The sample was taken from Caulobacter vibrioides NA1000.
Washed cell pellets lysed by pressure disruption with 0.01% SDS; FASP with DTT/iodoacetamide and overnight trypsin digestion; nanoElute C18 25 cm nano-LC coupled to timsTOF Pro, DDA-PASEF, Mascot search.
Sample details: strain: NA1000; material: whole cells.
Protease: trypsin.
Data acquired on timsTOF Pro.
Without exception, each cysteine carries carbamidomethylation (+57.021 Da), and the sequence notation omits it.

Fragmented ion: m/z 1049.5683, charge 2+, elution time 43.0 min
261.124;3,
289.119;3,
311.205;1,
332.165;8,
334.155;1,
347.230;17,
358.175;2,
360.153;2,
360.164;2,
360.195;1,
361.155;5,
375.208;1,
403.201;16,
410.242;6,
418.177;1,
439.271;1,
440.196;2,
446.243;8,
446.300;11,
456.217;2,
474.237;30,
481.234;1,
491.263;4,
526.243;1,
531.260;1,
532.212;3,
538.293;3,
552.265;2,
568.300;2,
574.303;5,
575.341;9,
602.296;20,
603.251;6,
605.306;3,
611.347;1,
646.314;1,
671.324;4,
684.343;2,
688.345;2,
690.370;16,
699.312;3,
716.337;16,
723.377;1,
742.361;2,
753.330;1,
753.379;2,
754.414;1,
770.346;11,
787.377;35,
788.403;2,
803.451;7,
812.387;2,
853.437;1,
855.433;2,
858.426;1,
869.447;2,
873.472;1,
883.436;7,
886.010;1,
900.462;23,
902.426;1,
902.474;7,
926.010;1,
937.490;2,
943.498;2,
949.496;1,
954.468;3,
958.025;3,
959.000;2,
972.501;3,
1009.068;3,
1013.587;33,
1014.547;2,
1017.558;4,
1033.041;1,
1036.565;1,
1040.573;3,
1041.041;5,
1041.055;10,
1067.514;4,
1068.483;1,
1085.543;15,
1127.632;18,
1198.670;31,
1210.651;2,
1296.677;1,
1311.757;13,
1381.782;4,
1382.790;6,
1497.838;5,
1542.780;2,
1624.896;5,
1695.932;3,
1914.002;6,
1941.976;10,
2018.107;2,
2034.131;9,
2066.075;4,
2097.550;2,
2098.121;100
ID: ALM[Oxidation]AAQNAIANPLLDEVSLK (prob. 99%)
Elemental formula: C91H156N24O30S
Mass error: +3.8 ppm
Matched intensity: 75%
Bond coverage: 15 of 19
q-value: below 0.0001
Species: Caulobacter vibrioides
Annotated peaks: 347.230 = y3; 446.300 = y4; 575.341 = y5; 690.370 = y6; 803.451 = y7; 1013.587 = y9; 1127.632 = y10; 1198.670 = y11; 1311.757 = y12; 1382.790 = y13; 1624.896 = y15; 1695.932 = y16; 1914.002 = y18; 332.165 = b3; 403.201 = b4; 474.237 = b5; 602.296 = b6; 716.337 = b7; 787.377 = b8; 900.462 = b9; 1085.543 = b11; 410.242 = b5-CH4SO; 699.312 = b7-NH3; 723.377 = b8-CH4SO; 770.346 = b8-NH3; 883.436 = b9-NH3; 954.468 = b10-NH3; 375.208 = a4; 446.243 = a5; 574.303 = a6; 688.345 = a7; 1041.055 = p-NH3^2+; 2098.121 = p; 418.177 = int M[Oxidation]AAQ; 568.300 = int PLLDE